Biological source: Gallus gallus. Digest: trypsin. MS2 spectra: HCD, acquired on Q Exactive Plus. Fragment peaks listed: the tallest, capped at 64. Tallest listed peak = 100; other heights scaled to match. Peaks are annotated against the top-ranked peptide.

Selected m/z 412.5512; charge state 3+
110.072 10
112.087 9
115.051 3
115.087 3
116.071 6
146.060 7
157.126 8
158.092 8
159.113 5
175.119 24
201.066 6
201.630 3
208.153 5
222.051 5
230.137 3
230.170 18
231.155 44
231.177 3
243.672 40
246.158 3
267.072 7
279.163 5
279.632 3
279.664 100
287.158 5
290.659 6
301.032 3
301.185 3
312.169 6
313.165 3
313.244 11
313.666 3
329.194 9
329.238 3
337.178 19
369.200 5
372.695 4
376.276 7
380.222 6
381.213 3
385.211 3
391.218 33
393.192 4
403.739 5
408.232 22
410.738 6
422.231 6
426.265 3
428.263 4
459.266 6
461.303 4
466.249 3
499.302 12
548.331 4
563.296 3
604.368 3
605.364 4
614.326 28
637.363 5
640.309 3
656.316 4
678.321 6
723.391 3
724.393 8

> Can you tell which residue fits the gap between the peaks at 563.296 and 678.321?
The match is aspartate (D): gap 115.025, residue mass 115.027.

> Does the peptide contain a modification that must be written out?
Yes. The peptide carries the following: a TMT 6/10/11-plex tag on the N-terminus, deamidation on N3 and oxidation on M7.

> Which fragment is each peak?
175.12 y1, 246.16 y2, 393.19 y3, 563.30 y5, 678.32 y6, 279.66 b3 2+, 337.18 b4 2+, 372.70 b5 2+, 422.23 b6 2+, 158.09 y1-NH3, 329.19 y3-CH4SO, 428.26 y4-CH4SO, 499.30 y5-CH4SO, 614.33 y6-CH4SO, 426.27 b2-NH3, 656.32 b4-NH3, 391.22 parent-CH4SO 3+, 112.09 imm. R-NH3, 230.17 cleaved tag

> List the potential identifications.
[TMT6plex]-RGN[Deamidated]DAVM[Oxidation]AR (0.98)

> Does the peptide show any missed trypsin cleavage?
Cleavage did not occur after R1; the total is 1.

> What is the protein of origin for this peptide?
Cytoplasmic aconitate hydratase (ACO1, Q90875), residues 713 to 721.

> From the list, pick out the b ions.
b3, b4, b5 and b6.

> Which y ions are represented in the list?
y1, y2, y3, y5 and y6.